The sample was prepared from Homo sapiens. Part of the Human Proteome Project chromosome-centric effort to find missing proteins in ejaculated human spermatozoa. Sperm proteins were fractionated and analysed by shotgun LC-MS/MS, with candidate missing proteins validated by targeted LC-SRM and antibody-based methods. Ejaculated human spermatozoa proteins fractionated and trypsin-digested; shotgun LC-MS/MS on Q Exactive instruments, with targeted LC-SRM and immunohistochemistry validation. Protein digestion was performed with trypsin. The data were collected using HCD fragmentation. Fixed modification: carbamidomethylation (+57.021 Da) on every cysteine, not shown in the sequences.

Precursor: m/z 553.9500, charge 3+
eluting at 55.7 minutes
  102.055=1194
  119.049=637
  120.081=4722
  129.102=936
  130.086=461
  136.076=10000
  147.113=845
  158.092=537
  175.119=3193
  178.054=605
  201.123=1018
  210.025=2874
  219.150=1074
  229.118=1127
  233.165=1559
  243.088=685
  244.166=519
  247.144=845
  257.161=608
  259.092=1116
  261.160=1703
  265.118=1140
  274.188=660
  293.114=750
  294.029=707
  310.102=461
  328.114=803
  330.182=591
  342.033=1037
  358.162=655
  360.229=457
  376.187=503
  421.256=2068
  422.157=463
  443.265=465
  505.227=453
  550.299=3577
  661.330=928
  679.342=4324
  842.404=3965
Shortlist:
1. IFVEESIYEEFVR - 0.99
Modifications: none; Precursor mass error: +5.4 ppm; Explained intensity: 81%; Cleavages seen: 8 of 12; Protein match: Retinal dehydrogenase 2 (ALDH1A2, O94788); Protein positions: 326-338; Protein's organism: Homo sapiens; Precursor neutral mass: 1658.828 Da; Order taken from the database: I1-F2, E4-I7
Explained peaks: 102.055 (Imm-E) | 120.081 (Imm-F) | 136.076 (Imm-Y) | 158.092 (y1-NH3) | 175.119 (y1) | 201.123 (SI internal) | 219.150 (FV-CO internal) | 229.118 (VE internal) | 233.165 (a2) | 247.144 (FV internal) | 257.161 (y2-NH3) | 259.092 (EE internal) | 261.160 (b2) | 265.118 (YE-CO internal) | 274.188 (y2) | 293.114 (YE internal) | 358.162 (VEE internal) | 360.229 (b3) | 376.187 (FVE internal) | 421.256 (y3) | 422.157 (YEE internal) | 505.227 (FVEE internal) | 550.299 (y4) | 661.330 (y5-H2O) | 679.342 (y5) | 842.404 (y6)